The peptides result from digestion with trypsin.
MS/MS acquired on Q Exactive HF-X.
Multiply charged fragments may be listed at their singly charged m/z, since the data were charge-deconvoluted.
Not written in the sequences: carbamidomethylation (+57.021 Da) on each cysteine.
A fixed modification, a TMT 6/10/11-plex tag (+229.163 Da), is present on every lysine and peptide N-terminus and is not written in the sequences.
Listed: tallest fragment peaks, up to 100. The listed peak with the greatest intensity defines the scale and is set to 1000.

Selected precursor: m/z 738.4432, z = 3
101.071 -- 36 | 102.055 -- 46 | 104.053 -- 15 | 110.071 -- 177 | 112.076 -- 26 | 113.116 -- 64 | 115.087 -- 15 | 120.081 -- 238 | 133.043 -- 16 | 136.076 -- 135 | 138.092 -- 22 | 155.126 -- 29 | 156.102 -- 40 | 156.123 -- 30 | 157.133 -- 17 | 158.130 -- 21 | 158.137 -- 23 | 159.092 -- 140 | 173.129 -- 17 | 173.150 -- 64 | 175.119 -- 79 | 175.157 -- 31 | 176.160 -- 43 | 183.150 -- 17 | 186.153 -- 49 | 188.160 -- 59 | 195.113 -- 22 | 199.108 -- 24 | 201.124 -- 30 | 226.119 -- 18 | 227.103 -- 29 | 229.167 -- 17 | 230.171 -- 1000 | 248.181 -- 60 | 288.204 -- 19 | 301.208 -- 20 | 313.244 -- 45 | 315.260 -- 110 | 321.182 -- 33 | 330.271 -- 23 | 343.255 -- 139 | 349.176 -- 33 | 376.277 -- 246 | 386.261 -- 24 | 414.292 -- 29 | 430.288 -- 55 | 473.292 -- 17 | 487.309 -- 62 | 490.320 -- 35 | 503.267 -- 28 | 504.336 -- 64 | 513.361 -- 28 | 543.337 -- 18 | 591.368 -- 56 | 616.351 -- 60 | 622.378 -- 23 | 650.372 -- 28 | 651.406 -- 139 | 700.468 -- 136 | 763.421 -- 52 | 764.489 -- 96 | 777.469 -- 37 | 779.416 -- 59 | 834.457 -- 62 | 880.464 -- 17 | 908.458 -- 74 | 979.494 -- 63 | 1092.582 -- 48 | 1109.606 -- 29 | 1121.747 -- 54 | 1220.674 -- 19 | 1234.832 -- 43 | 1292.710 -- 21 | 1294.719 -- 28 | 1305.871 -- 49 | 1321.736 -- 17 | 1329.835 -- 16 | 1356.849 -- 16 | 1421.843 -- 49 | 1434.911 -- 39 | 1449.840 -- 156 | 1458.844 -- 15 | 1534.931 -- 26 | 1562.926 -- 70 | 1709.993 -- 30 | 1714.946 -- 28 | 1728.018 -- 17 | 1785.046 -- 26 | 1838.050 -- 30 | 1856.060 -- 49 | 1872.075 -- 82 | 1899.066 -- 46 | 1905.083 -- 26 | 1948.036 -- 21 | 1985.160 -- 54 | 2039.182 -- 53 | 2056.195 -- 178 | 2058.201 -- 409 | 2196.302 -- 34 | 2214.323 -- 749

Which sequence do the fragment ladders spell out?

Precursor m/z 738.4432, charge 3+, neutral mass 2212.308 Da.

y ions in order from the C-terminus, measured from water plus a proton (19.018):
y1 376.277: +357.259 = K(+229.16)
y2 504.336: +128.059 = Q
y3 651.406: +147.070 = F
y4 764.489: +113.083 = L/I
y5 1121.747: +357.258 = K(+229.16)
y6 1234.832: +113.085 = L/I
y7 1305.871: +71.039 = A
y8 1434.911: +129.040 = E
Step from the final y ion to the whole peptide (MH+): 778.40 = a gap (residues unknown)

With a proton (1.007) as the starting point, the b ladder from the N-terminus reads:
b1 343.255: +342.248 = L/I with the terminal +229.16
b2 430.288: +87.033 = S
b3 487.309: +57.021 = G
b4 650.372: +163.063 = Y
b5 779.416: +129.044 = E
b6 908.458: +129.042 = E
b7 979.494: +71.036 = A
b8 1092.582: +113.088 = L/I
b9 1449.840: +357.258 = K(+229.16)
b10 1562.926: +113.086 = L/I
b11 1709.993: +147.067 = F
b12 1838.050: +128.057 = Q
Spacing between the final b ion and MH+ minus water: 357.25 = K(+229.16)

matched_peptide = LSGYEEALKIFQK; calculated_mass = 2212.308 Da. The mass differences alone cannot distinguish L from I.

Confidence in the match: 99%
Fragment annotation:
cleaved tag: 230.171
y1: 376.277
imm. F: 120.081
b9: 1449.840
b1: 343.255
y3: 651.406
imm. Y: 136.076
a1: 315.260
y4: 764.489
b6: 908.458
b10: 1562.926
y2: 504.336
b7: 979.494
b3: 487.309
b5: 779.416
b2: 430.288
y5: 1121.747
y7: 1305.871
a9: 1421.843
b8: 1092.582
imm. E: 102.055
y6: 1234.832
y8: 1434.911
imm. Q: 101.071
b12: 1838.050
b11: 1709.993
b4: 650.372
a10: 1534.931
a4: 622.378
a6: 880.464